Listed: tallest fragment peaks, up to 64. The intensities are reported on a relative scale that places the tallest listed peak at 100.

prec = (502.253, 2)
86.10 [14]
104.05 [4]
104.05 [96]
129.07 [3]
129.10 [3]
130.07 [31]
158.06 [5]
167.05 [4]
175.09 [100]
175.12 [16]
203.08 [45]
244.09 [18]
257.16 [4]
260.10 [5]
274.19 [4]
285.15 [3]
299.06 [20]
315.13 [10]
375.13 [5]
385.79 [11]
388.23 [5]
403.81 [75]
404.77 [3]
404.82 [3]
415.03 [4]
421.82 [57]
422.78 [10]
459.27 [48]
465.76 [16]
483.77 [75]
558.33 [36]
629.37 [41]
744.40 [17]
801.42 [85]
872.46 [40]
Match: MAGDAVANVR [99%]
PTMs: none
Theoretical neutral mass: 1002.4917 Da
Neutral mass: 1002.491 Da
Ion assignments: imm. M 104.05, internal-AG 129.07, a2 175.09, y1 175.12, b2 203.08, internal-AGD 244.09, y2-NH3 257.16, b3 260.10, y2 274.19, internal-VAN 285.15, internal-AGDA 315.13, b4 375.13, y3 388.23, y4 459.27, y5 558.33, y6 629.37, y7 744.40, y8 801.42, y9 872.46

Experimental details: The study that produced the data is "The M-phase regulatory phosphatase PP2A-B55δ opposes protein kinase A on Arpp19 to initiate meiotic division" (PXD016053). Species: Xenopus laevis. Digest: trypsin. Spectra from Q Exactive Plus.